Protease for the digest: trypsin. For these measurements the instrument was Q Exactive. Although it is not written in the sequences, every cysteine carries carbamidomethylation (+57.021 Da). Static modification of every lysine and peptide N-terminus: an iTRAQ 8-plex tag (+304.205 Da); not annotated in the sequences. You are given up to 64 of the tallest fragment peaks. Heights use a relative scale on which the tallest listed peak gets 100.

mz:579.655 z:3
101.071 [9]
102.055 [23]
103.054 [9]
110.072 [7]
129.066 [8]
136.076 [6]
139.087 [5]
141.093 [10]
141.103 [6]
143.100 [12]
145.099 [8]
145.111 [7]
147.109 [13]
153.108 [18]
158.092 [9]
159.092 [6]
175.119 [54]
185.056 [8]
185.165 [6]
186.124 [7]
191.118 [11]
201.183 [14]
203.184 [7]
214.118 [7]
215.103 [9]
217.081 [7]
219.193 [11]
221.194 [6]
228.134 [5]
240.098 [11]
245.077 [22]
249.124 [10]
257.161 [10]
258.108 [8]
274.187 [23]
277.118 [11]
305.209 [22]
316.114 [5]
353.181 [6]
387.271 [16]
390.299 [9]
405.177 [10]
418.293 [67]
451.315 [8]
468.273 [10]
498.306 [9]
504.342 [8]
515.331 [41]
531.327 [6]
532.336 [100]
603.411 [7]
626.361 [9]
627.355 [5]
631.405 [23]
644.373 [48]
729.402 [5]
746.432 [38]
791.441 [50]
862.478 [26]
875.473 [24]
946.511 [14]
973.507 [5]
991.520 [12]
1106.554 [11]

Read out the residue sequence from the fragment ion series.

The precursor at m/z 579.655 with charge 3+ has a neutral mass of 1735.943 Da.

From the C-terminus, the y series, with water plus one proton (19.018) as its origin:
y1 175.119: +156.101 = R
y2 274.187: +99.068 = V
y3 387.271: +113.084 = L/I
y4 515.331: +128.060 = Q
y5 644.373: +129.042 = E
y6 791.441: +147.068 = F
y7 862.478: +71.037 = A
y8 991.520: +129.042 = E
y9 1106.554: +115.034 = D
The last y ion falls 630.40 short of MH+, which corresponds to an open gap

Series: b; read from: N-terminus; start: a proton (1.007):
b1 418.293: +417.286 = L/I with the terminal +304.21
b2 532.336: +114.043 = N
b3 631.405: +99.069 = V
b4 746.432: +115.027 = D
b5 875.473: +129.041 = E
b6 946.511: +71.038 = A

The spectrum matches LNVDEAFEQLVR, whose calculated mass is 1735.941 Da. The masses do not tell L from I, so that choice is not read from the ladders.

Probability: 0.99
Assigned peaks:
mz,ion
532.336,b2
418.293,b1
175.119,y1
791.441,y6
644.373,y5
515.331,y4
746.432,b4
862.478,y7
875.473,b5
274.187,y2
102.055,imm(E)
631.405,b3
245.077,internal DE
387.271,y3
946.511,b6
991.520,y8
1106.554,y9
240.098,internal EQ-H2O
277.118,internal FE
257.161,y2-NH3
405.177,internal FEQ
249.124,internal FE-CO
390.299,a1
498.306,y4-NH3
215.103,internal VD
158.092,y1-NH3
626.361,y5-H2O
101.071,imm(Q)
504.342,a2
258.108,internal EQ
186.124,internal NV-CO
217.081,internal DE-CO
603.411,a3
214.118,internal NV
973.507,y8-H2O
729.402,b4-NH3
316.114,internal DEA